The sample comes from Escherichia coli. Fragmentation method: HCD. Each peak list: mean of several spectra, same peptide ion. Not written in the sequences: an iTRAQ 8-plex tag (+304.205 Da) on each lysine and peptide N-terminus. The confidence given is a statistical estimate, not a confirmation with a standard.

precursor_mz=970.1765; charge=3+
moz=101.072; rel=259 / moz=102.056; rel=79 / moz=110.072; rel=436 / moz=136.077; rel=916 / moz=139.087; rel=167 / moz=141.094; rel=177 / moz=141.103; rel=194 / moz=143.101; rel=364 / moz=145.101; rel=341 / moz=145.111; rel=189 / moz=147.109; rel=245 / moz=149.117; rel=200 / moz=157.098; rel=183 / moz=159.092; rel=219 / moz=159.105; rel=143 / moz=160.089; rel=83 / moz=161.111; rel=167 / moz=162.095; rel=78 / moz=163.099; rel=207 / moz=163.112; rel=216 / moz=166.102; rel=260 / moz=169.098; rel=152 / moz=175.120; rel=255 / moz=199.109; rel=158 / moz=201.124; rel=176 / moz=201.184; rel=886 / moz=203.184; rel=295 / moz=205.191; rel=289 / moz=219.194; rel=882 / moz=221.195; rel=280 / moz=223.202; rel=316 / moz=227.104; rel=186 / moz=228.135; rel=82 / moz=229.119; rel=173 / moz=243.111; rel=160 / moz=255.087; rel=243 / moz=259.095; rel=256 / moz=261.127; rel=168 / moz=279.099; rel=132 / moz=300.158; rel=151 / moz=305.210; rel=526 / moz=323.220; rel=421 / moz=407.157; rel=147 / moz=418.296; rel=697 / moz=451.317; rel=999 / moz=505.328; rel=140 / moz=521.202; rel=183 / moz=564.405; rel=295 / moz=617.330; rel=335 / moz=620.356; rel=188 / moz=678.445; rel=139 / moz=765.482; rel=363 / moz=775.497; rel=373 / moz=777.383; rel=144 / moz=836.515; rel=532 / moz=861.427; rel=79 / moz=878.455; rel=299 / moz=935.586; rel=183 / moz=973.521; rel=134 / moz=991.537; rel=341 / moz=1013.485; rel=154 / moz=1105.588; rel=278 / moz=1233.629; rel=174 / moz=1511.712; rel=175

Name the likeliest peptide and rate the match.
ISDNGSLNQYDIADYVASNIK [very strong]

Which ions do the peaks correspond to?
451.317 is y1 +K, 564.405 is y2 +I, 678.445 is y3 +N, 765.482 is y4 +S, 836.515 is y5 +A, 935.586 is y6 +V, 418.296 is b1 +I, 505.328 is b2 +S, 620.356 is b3 +D, 878.455 is b6 +NGS, 991.537 is b7 +L, 1105.588 is b8 +N, 1233.629 is b9 +Q, 1511.712 is b11 +YD, 861.427 is b6-NH3, 973.521 is b7-H2O, 300.158 is int(DIA), 407.157 is int(QYD), 521.202 is int(NQYD), 101.072 is imm. Q, 136.077 is imm. Y, 305.210 is intact tag

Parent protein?
Multidrug resistance protein MdtF (mdtF, P37637), residues 143 to 163.